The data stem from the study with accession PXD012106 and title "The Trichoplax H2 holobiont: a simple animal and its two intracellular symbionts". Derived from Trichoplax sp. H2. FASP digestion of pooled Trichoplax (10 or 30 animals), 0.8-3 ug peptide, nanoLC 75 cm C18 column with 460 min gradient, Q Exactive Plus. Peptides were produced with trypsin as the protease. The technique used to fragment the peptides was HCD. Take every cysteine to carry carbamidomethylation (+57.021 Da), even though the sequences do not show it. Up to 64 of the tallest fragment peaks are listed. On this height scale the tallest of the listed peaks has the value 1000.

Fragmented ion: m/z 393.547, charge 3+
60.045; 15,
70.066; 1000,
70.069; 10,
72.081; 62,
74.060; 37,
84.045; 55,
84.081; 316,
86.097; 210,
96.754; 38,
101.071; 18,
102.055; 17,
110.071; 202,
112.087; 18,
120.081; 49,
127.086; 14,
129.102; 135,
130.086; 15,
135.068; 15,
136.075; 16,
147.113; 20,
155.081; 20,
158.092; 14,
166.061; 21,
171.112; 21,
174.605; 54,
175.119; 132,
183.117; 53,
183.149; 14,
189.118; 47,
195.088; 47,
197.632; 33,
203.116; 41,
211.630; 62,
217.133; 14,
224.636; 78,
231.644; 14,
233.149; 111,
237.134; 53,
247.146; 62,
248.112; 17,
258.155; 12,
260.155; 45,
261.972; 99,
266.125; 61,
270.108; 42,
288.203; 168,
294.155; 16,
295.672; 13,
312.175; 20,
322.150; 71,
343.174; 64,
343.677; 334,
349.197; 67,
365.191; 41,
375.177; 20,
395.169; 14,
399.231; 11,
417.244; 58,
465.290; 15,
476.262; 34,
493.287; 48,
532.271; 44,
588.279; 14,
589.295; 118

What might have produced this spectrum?
* KVHGAPGDEIR (confident)

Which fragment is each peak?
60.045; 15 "unknown",
70.066; 1000 "imm P",
70.069; 10 "unknown",
72.081; 62 "imm V",
74.060; 37 "unknown",
84.045; 55 "imm E-H2O",
84.081; 316 "imm K-NH3",
86.097; 210 "imm L/I",
96.754; 38 "unknown",
101.071; 18 "unknown",
102.055; 17 "imm E",
110.071; 202 "imm H",
112.087; 18 "imm R-NH3",
120.081; 49 "unknown",
127.086; 14 "internal PG-CO",
129.102; 135 "unknown",
130.086; 15 "unknown",
135.068; 15 "unknown",
136.075; 16 "unknown",
147.113; 20 "unknown",
155.081; 20 "internal PG",
158.092; 14 "y1-NH3",
166.061; 21 "unknown",
171.112; 21 "unknown",
174.605; 54 "b3-NH3²⁺",
175.119; 132 "y1",
183.117; 53 "b3²⁺",
183.149; 14 "unknown",
189.118; 47 "unknown",
195.088; 47 "internal HG",
197.632; 33 "unknown",
203.116; 41 "b4-NH3²⁺",
211.630; 62 "b4²⁺",
217.133; 14 "unknown",
224.636; 78 "unknown",
231.644; 14 "unknown",
233.149; 111 "unknown",
237.134; 53 "internal VH",
247.146; 62 "b5²⁺",
248.112; 17 "unknown",
258.155; 12 "unknown",
260.155; 45 "unknown",
261.972; 99 "unknown",
266.125; 61 "internal HGA",
270.108; 42 "internal PGD",
288.203; 168 "y2",
294.155; 16 "internal VHG",
295.672; 13 "b6²⁺",
312.175; 20 "unknown",
322.150; 71 "unknown",
343.174; 64 "unknown",
343.677; 334 "y6²⁺",
349.197; 67 "unknown",
365.191; 41 "internal VHGA",
375.177; 20 "unknown",
395.169; 14 "unknown",
399.231; 11 "y3-H2O",
417.244; 58 "y3",
465.290; 15 "a5",
476.262; 34 "b5-NH3",
493.287; 48 "b5",
532.271; 44 "y4",
588.279; 14 "unknown",
589.295; 118 "y5"

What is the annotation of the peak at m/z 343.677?
m/z 343.677 is y6²⁺: the last 6 residues (PGDEIR), charge 2+.

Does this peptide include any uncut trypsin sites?
1, on the C-terminal side of K1.

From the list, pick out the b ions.
b3, b4, b5 and b6.